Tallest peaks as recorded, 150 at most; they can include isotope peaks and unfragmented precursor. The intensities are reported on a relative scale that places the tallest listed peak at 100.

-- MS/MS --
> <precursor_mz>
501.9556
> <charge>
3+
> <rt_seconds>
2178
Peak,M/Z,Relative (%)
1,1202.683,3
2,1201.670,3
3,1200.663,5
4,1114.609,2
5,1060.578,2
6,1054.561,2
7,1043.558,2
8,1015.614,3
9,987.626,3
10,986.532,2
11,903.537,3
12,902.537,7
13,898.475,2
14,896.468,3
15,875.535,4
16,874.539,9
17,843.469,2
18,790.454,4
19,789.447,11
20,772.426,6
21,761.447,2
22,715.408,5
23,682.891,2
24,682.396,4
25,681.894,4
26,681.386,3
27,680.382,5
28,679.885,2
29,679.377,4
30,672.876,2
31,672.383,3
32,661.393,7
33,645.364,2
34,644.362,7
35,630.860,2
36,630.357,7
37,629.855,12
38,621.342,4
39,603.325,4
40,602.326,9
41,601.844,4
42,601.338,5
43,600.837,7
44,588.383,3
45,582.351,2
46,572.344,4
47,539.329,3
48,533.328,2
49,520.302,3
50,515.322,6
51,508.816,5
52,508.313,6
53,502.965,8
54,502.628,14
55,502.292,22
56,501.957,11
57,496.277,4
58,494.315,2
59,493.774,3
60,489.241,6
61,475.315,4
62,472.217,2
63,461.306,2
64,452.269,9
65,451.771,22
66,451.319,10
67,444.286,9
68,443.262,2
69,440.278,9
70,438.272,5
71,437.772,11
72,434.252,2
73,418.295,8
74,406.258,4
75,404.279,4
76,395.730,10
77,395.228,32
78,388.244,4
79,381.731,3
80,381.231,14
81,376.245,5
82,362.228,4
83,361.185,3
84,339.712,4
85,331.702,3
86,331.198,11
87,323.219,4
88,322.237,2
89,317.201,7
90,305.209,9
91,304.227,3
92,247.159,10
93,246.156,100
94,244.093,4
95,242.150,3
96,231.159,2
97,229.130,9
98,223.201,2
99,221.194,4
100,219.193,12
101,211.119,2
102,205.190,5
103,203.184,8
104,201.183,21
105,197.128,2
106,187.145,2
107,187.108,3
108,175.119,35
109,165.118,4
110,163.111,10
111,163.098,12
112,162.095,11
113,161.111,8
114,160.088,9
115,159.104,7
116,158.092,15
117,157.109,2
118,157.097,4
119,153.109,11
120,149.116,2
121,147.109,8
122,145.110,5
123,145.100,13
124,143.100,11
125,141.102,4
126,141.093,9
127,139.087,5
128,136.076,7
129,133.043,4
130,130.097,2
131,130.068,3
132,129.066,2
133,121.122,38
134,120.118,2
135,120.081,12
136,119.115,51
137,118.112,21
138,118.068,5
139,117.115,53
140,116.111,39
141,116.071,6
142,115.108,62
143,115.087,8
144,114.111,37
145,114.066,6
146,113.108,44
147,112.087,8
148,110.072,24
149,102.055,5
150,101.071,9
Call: [iTRAQ8plex]-RAEQLLQDAR, very high
Modified residues: an iTRAQ 8-plex tag on the N-terminus
Theoretical neutral mass: 1502.8472 Da
Matched intensity: 60%
Bonds covered: 8 of 9
Taxon: Homo sapiens
Order taken from the database: A2-E3
Fragment ions:
imm Q: 101.071
imm E: 102.055
imm R-NH3: 112.087
tag reporter: 113.108
tag reporter: 114.111
tag reporter: 115.108
tag reporter: 116.111
tag reporter: 117.115
tag reporter: 118.112
tag reporter: 119.115
tag reporter: 120.118
tag reporter: 121.122
y1-H2O: 157.109
y1-NH3: 158.092
y1: 175.119
y2-NH3: 229.130
b1++: 231.159
internal QL: 242.150
internal QD: 244.093
y2: 246.156
y2 13C: 247.159
b3++: 331.198
b3++ 13C: 331.702
y3: 361.185
b4++: 395.228
b4++ 13C: 395.730
b5-NH3++: 443.262
b5++: 451.771
b5++ 13C: 452.269
b1: 461.306
y4-NH3: 472.217
y4: 489.241
precursor-NH3+++: 496.277
precursor+++: 501.957
b6++: 508.313
b6++ 13C: 508.816
b2-NH3: 515.322
b7++: 572.344
y5: 602.326
y5 13C: 603.325
b8-NH3++: 621.342
b8++: 629.855
b8++ 13C: 630.357
b8++ 13C2: 630.860
b3-NH3: 644.362
b3-NH3 13C: 645.364
b3: 661.393
y6: 715.408
b4-NH3: 772.426
b4: 789.447
b4 13C: 790.454
y7: 843.469
a5: 874.539
a5 13C: 875.535
b5: 902.537
b5 13C: 903.537
a6: 987.626
b6: 1015.614
y9: 1043.558

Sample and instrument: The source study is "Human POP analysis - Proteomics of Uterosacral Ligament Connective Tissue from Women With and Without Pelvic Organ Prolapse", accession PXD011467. Taxonomy: Homo sapiens. Conditions of this sample: material: uterosacral ligament connective tissue. Enzymatic digestion was performed using trypsin. The experiment used Q Exactive as its mass spectrometer.